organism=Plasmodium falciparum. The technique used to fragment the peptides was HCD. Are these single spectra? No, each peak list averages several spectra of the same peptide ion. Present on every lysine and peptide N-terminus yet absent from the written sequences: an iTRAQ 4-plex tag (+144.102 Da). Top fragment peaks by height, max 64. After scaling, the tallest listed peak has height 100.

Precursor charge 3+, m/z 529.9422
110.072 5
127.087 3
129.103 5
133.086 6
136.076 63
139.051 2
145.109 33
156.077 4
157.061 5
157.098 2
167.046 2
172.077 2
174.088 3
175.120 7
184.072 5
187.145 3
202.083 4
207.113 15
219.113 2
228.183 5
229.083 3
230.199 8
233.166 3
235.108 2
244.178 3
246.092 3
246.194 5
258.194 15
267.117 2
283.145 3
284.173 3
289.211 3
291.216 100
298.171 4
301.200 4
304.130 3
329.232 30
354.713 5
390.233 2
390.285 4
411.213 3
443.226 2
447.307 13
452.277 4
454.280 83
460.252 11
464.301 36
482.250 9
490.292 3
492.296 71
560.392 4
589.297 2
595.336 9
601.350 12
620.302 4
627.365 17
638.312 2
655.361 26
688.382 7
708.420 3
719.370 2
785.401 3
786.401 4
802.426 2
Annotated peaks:
291.22 → y1
454.28 → y2
601.35 → y3
688.38 → y4
802.43 → y5
258.19 → b1
329.23 → b2
492.30 → b3
655.36 → b4
786.40 → b5
785.40 → y5-NH3
230.20 → a1
464.30 → a3
627.37 → a4
174.09 → NS-CO internal
184.07 → NS-H2O internal
202.08 → NS internal
207.11 → AY-CO internal
235.11 → AY internal
246.09 → MN internal
136.08 → imm Y
145.11 → cleaved tag
First choice: IAYYMNSFYK
Confidence: confident, 99%
Molecular formula: C71[13C]6H110N14[15N]2O18S; Share of listed intensity explained: 76%